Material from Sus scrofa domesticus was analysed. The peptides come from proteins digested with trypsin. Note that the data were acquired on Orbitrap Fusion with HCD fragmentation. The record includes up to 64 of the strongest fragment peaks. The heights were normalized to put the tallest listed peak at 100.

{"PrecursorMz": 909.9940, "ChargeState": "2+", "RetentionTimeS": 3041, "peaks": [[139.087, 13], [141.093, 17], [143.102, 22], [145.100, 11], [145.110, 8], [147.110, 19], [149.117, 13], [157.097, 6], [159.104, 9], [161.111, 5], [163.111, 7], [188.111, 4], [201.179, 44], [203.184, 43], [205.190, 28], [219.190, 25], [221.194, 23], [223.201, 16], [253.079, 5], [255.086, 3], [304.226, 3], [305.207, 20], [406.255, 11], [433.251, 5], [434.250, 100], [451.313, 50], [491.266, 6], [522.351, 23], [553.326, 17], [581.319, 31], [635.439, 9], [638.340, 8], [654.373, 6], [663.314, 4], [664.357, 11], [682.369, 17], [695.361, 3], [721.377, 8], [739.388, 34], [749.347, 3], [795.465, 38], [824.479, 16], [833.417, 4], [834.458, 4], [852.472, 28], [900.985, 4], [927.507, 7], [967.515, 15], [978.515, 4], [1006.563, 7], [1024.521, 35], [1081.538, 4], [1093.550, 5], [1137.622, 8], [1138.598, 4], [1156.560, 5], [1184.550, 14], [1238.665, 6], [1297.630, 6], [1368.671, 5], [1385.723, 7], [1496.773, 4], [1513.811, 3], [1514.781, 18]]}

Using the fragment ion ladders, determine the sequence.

At charge 2+, a precursor m/z of 909.9940 gives a neutral mass of 1817.973 Da.

y-ion ladder, read starting at the C-terminus, from H2O plus a proton (19.018):
y1 451.313: +432.295 = K(+304.21)
y2 522.351: +71.038 = A
y3 635.439: +113.088 = L/I
y4 795.465: +160.026 = C(+57.02)
y6 967.515: +172.050 = possibly D + G
y8 1137.622: +170.107 = possibly A + V, or G + L/I
y9 1238.665: +101.043 = T
y10 1385.723: +147.058 = F
Step from the final y ion to the whole peptide (MH+): 433.26 = E with the terminal +304.21

Reading the b ions from the N-terminus, with a proton (1.007) as the start:
b1 434.250: +433.243 = E with the terminal +304.21
b2 581.319: +147.069 = F
b3 682.369: +101.050 = T
b4 739.388: +57.019 = G
b5 852.472: +113.084 = L/I
b7 1024.521: +172.049 = possibly D + G
b8 1184.550: +160.029 = C(+57.02)
b9 1297.630: +113.080 = L/I
b10 1368.671: +71.041 = A
Beyond the last b ion, up to the whole peptide (MH+, less water): 432.30 = K(+304.21)

Result: (itraq8)-EFTGL[172.049]C(cam)LAK(itraq8), incomplete where a mass is shown. I and L are not distinguished.

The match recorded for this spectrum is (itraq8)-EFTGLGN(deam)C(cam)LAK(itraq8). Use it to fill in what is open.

GN(deam) accounts for the 172.049 gap (calc. 172.048).
Whole peptide: calculated 1817.981 Da, measured 1817.973.

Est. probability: 99%
Ions assigned:
a1 406.255
b1 434.250
y1 451.313
y2 522.351
a2 553.326
b2 581.319
y3 635.439
a3 654.373
b3-H2O 664.357
b3 682.369
b4-H2O 721.377
b4 739.388
y4 795.465
a5 824.479
b5-H2O 834.458
b5 852.472
prec-H2O++ 900.985
y6 967.515
b7 1024.521
y8 1137.622
a8 1156.560
b8 1184.550
y9 1238.665
b9 1297.630
b10 1368.671
y10 1385.723